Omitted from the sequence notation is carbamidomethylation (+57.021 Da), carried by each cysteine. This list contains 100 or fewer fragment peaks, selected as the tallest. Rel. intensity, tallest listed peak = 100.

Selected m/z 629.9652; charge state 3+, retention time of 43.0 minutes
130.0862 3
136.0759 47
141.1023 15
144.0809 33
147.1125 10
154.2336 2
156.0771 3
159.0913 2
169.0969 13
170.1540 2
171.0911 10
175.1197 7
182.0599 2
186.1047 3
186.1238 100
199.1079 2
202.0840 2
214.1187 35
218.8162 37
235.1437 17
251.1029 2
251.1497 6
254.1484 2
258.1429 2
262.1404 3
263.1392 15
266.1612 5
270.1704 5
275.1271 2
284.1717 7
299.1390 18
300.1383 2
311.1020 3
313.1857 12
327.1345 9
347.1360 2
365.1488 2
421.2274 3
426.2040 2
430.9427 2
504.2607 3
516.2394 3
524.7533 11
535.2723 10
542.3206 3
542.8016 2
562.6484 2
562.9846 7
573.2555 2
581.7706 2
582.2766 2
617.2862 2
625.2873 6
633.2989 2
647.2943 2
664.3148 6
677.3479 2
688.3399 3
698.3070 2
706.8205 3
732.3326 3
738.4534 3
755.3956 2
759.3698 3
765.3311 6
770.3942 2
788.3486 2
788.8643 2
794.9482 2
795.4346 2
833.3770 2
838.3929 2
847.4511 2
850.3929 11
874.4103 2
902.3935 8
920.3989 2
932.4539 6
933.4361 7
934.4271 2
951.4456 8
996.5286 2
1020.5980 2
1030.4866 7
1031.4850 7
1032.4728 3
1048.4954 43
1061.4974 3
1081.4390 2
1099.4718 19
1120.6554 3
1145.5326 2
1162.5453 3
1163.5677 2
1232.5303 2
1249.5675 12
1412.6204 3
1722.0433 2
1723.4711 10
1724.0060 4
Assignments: 147.1125: y1 +K, 284.1717: y2 +H, 421.2274: y3 +H, 535.2723: y4 +N, 664.3148: y5 +E, 850.3929: y6 +W, 951.4456: y7 +T, 1048.4954: y8 +P, 524.7533: y8++, 1162.5453: y9 +N, 581.7706: y9++, 1249.5675: y10 +S, 625.2873: y10++, 1412.6204: y11 +Y, 706.8205: y11++, 788.3486: y12++ +Y, 214.1187: b2 +NV, 313.1857: b3 +V, 130.0862: y1-NH3, 266.1612: y2-H2O, 647.2943: y5-NH3, 833.3770: y6-NH3, 933.4361: y7-H2O, 1030.4866: y8-H2O, 516.2394: y8-NH3++, 573.2555: y9-NH3++, 1232.5303: y10-NH3, 698.3070: y11-NH3++, 186.1238: a2, 199.1079: PT internal, 235.1437: VY-CO internal, 251.1029: YS internal, 263.1392: VY internal, 299.1390: YY-CO internal, 327.1345: YY internal, 426.2040: VYY internal, 765.3311: PTWENH internal, 136.0759: Y immonium, 159.0913: W immonium, 582.2766: y9++ iso1, 1031.4850: y8-H2O iso1
Ranked matches:
* NVVYYSNPTWENHHK	very strong
Elemental formula: C86H118N24O25; Calculated mass: 1886.8700 Da; Precursor mass error: +2.0 ppm; Intensity explained: 62%; Cleavages seen: 13 of 14; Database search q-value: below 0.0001; Protein: Aspartate aminotransferase, cytoplasmic (Got1, Q8IHB4); Organism: Drosophila melanogaster; Precursor neutral mass: 1886.874 Da; Order not fixed by the main ion series: N1-V2

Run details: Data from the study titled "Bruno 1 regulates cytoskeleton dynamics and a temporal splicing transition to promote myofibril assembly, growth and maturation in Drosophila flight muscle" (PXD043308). Taxonomy: Drosophila melanogaster. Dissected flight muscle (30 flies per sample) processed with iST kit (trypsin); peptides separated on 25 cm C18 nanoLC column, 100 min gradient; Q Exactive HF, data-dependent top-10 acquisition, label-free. Experimental condition: material: flight muscle. Enzyme: trypsin. MS instrument: Q Exactive HF | fragmentation: HCD.